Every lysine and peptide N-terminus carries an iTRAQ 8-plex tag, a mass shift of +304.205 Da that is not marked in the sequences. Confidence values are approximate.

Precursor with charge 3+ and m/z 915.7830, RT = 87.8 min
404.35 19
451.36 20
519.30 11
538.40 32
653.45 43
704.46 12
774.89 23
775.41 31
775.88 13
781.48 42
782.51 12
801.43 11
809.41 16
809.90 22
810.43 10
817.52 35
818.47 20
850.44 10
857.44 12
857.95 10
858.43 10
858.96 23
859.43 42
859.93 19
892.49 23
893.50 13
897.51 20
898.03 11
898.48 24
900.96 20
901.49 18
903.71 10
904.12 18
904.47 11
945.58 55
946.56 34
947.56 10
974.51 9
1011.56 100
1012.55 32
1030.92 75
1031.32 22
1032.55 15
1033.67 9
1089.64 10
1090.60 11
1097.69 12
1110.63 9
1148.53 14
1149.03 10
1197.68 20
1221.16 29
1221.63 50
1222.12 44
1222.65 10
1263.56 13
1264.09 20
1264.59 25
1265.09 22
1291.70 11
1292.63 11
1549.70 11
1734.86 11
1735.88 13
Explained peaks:
  451.36 y1
  538.40 y2
  653.45 y3
  781.48 y4
  1011.56 y6
  1110.63 y7
  1197.68 y8
  857.44 y13++
  900.96 y14++
  404.35 b1
  519.30 b2
  704.46 b4
  817.52 b5
  945.58 b6
  1089.64 b8
  1291.70 b10
  774.89 b12++
  1734.86 b14
  809.41 b13-H2O++
  858.96 b14-H2O++
  782.51 y4 isotope
  946.56 b6 isotope
  1012.55 y6 isotope
  1292.63 b10 isotope
  1735.88 b14 isotope
Possible identities:
1. VDNALQSGN[Deamidated]SQESVTEQDSK [75%]
2. VDNALQSGNSQ[Deamidated]ESVTEQDSK [15%]

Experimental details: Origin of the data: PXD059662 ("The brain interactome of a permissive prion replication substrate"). organism=Mus musculus. Experimental condition: material: brain; treatment: in vivo formaldehyde crosslinking (transcardiac perfusion); extract: anti-PrP immunoprecipitation eluate (HuM-D18 Fab), tryptic peptides. Digest: trypsin. Spectra were recorded on Orbitrap Fusion using CID fragmentation. Low-resolution MS/MS; allow 0.5 m/z on fragment masses.